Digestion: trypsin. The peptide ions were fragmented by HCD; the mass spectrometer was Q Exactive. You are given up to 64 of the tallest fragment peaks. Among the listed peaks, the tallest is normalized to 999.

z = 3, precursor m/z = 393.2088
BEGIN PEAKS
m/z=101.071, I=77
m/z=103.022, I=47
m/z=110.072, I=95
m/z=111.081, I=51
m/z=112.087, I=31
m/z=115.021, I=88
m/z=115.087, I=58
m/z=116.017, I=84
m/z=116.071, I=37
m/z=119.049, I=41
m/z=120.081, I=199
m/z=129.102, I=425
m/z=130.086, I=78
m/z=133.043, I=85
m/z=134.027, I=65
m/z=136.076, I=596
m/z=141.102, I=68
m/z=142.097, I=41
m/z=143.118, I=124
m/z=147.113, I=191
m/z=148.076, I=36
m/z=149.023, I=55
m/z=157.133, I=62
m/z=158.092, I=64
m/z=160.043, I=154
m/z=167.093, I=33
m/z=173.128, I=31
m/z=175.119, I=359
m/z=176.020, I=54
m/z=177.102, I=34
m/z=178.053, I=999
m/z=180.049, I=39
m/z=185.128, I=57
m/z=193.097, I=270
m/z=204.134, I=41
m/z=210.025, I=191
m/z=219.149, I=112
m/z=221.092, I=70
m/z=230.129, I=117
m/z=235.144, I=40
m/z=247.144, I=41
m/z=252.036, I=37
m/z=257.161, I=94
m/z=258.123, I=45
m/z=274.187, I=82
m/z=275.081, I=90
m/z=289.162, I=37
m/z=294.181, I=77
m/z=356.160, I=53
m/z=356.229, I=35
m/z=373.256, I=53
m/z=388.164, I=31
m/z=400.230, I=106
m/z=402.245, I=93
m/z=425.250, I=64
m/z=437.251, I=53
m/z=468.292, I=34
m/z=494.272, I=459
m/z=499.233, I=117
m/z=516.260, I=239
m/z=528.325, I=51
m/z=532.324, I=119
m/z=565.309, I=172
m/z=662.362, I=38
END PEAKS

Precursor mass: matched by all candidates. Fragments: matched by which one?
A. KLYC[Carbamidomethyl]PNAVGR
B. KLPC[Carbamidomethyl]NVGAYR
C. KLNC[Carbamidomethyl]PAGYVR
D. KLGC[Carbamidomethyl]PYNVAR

(C)

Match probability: 0.99
Peak assignments:
175.12	y1
274.19	y2
437.25	y3
494.27	y4
565.31	y5
662.36	y6
356.23	b3
516.26	b4
158.09	y1-NH3
257.16	y2-NH3
499.23	b4-NH3
388.16	int. LNC[Carbamidomethyl]
112.09	R-NH3 immonium
133.04	C(cam) immonium
136.08	Y immonium